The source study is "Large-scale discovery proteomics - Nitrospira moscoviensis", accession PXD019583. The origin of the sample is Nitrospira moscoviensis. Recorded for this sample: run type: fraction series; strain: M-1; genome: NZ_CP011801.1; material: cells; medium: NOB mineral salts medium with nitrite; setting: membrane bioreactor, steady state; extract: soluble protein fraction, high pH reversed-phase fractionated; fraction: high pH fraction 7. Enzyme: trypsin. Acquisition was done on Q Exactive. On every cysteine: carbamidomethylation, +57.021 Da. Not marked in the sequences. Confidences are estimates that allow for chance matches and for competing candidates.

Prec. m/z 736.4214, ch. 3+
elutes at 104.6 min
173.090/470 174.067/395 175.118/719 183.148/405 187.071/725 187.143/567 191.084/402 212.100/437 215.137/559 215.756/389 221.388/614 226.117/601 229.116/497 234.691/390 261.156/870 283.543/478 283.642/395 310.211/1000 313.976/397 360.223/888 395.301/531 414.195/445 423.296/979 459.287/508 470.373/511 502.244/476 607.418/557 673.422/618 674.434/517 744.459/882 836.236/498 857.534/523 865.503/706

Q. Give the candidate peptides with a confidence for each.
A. PLVIIAEEVEGEALATLVVNK, probability 99%

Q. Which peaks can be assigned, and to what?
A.
y2: 261.16
y3: 360.22
y4: 459.29
y6: 673.42
y7: 744.46
y8: 857.53
b3: 310.21
b4: 423.30
b6: 607.42
b8: 865.50
a2: 183.15
a4: 395.30
internal-AT: 173.09
internal-EG: 187.07
internal-TL-CO: 187.14
internal-TL: 215.14
internal-EV: 229.12

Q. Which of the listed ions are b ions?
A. b3, b4, b6 and b8.

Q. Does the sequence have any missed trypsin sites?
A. No.

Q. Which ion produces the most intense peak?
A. What appears at m/z 310.211 is b3, namely the first 3 residues (PLV), charge 1+.

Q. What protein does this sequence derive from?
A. Chaperonin GroEL (groEL, A0A0K2G9S5), residues 245 to 265.